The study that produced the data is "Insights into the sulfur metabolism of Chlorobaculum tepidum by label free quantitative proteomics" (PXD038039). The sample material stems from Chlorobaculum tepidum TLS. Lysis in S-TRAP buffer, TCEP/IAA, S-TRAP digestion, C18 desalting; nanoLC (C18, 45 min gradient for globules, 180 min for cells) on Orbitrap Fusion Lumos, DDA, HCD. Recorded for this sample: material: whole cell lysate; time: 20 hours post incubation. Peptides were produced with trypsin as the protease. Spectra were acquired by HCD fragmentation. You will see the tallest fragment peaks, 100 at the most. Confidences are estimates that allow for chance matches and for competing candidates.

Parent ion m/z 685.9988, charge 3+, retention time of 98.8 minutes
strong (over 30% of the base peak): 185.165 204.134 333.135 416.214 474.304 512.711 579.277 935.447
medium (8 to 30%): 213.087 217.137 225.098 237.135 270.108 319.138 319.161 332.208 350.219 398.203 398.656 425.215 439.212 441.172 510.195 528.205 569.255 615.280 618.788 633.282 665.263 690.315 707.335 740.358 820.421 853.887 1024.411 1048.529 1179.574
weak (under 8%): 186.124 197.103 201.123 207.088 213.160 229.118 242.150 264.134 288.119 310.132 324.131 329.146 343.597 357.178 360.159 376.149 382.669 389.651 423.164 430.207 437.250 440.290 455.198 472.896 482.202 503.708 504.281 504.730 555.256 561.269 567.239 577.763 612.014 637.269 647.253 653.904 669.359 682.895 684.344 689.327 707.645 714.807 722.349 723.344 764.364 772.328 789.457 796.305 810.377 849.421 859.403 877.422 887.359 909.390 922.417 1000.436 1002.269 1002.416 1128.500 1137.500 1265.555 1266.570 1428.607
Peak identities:
204.13,y2 +GK
319.16,y3 +D
416.21,y4 +P
579.28,y5 +Y
707.34,y6 +Q
820.42,y7 +L
935.45,y8 +D
1048.53,y9 +I
1179.57,y10 +M
810.38,y14++
853.89,y15++ +S
922.42,y16++ +H
615.28,y16+++
213.16,b2 +LV
350.22,b3 +H
437.25,b4 +S
740.36,b7 +SES
877.42,b8 +H
439.21,b8++
504.73,b9++ +M
561.27,b10++ +I
618.79,b11++ +D
186.12,y2-H2O
398.20,y4-H2O
689.33,y6-H2O
690.32,y6-NH3
332.21,b3-H2O
722.35,b7-H2O
859.40,b8-H2O
430.21,b8-H2O++
185.17,a2
849.42,a8
197.10,int. HS-CO
201.12,int. ID-CO
207.09,int. HS-H2O
213.09,int. PD
225.10,int. HS
229.12,int. ID
237.14,int. VH
242.15,int. LQ
270.11,int. PDG
357.18,int. DLQ
360.16,int. MID
376.15,int. YPD
441.17,int. HSSE
Rank 1: LVHSSESHMIDLQYPDGK
Estimated confidence: high, 99%
Alternatives: none
Mods: none; Chemical formula: C89H138N24O30S; Calculated mass: 2054.9731 Da; Mass error: +0.7 ppm; Intensity explained: 60%; Backbone bonds with an ion: 13 of 17; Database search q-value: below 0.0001; Protein's organism: Chlorobaculum tepidum